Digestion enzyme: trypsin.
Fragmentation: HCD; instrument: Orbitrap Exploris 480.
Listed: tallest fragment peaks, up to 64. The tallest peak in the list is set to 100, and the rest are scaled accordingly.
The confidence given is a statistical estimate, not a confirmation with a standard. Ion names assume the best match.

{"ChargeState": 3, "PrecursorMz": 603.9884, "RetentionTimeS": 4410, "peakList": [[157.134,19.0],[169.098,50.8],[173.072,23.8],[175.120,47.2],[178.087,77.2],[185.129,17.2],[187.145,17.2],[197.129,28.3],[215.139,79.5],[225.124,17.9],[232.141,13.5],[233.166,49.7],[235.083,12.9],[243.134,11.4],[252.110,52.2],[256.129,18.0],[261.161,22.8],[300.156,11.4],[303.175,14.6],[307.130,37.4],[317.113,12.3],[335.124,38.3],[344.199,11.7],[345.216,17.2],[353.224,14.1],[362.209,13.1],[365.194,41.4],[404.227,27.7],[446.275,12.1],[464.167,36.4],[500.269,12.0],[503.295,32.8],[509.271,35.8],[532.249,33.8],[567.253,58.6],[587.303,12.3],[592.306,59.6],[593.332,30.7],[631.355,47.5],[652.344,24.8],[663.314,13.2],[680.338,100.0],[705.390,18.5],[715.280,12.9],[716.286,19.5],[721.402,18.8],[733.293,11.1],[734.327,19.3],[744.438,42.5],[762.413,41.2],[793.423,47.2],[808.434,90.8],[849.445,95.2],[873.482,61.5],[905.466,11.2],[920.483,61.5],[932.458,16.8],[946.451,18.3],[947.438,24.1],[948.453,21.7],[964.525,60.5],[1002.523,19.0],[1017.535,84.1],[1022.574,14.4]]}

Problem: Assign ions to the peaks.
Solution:
175.120 y1 +R
592.306 y5
705.390 y6 +I
762.413 y7 +G
849.445 y8 +S
920.483 y9 +A
1017.535 y10 +P
509.271 y10++
252.110 b2 +NH
365.194 b3 +I
567.253 b5 +SD
680.338 b6 +L
793.423 b7 +I
500.269 y10-H2O++
235.083 b2-NH3
663.314 b6-NH3
652.344 a6
256.129 internal PAS

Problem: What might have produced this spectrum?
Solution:
- NHISDLIPASGISQTTR (prob. 99%)

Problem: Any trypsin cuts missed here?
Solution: Missed cleavages: none.